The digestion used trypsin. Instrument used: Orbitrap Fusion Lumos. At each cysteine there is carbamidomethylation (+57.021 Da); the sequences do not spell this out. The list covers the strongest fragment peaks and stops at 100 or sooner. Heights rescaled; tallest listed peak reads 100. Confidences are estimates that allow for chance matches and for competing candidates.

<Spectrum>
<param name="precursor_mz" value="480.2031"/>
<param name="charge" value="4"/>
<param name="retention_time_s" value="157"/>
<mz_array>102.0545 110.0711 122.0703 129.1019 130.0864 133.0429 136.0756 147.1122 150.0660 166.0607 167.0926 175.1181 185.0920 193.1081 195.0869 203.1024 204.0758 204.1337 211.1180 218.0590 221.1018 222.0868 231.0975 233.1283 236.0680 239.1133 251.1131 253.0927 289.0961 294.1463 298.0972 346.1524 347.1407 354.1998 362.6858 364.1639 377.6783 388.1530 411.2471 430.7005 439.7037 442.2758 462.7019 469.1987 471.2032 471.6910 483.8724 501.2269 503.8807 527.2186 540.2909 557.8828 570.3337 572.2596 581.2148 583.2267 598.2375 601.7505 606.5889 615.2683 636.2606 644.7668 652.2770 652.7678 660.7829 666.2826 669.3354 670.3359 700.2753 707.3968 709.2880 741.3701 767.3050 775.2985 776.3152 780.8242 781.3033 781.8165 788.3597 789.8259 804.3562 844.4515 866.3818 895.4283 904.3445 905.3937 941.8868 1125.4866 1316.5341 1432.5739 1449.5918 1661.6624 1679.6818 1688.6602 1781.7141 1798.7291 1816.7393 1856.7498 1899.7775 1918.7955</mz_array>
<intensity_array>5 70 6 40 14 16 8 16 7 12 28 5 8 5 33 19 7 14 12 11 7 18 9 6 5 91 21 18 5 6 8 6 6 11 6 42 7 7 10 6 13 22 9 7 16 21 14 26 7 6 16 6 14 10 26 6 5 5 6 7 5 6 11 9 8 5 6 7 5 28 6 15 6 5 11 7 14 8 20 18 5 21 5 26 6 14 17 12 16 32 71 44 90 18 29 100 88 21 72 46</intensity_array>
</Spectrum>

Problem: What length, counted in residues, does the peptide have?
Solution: Residue count: 15.

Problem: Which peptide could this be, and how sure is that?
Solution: THTEERPYECNHCGK [0.99]

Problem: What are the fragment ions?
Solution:
- Imm-E, 102.0545
- Imm-H, 110.0711
- y1-H2O, 129.1019
- y1-NH3, 130.0864
- Imm-C(cam), 133.0429
- Imm-Y, 136.0756
- y1, 147.1122
- internal TE-CO, 203.1024
- y2, 204.1337
- a2, 211.1180
- internal CG, 218.0590
- b2-H2O, 221.1018
- internal TE, 231.0975
- b2, 239.1133
- y4²⁺, 251.1131
- internal HC, 298.0972
- y3-H2O, 346.1524
- y3-NH3, 347.1407
- y3, 364.1639
- b6²⁺, 377.6783
- y6²⁺, 388.1530
- b4, 469.1987
- y11³⁺, 483.8724
- y4, 501.2269
- b9²⁺, 572.2596
- b5, 598.2375
- y5, 615.2683
- b10²⁺, 652.2770
- y10²⁺, 660.7829
- b11-H2O²⁺, 700.2753
- b11²⁺, 709.2880
- y6, 775.2985
- y12-H2O²⁺, 780.8242
- y12-NH3²⁺, 781.3033
- y12²⁺, 789.8259
- y7, 904.3445
- b9-H2O, 1125.4866
- y11-NH3, 1432.5739
- y11, 1449.5918
- y13-H2O, 1661.6624
- y13, 1679.6818
- y14-H2O, 1798.7291
- y14, 1816.7393

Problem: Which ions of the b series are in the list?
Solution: b2, b4, b5, b6, b9, b10 and b11.

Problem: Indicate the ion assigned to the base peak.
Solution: Peak at m/z 1798.7291, assigned y14-H2O: the last 14 residues (HTEERPYECNHCGK), charge 1+ after loss of water.

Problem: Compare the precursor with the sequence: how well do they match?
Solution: Referenced to the computed m/z of 480.2046, the error is -3.2 ppm.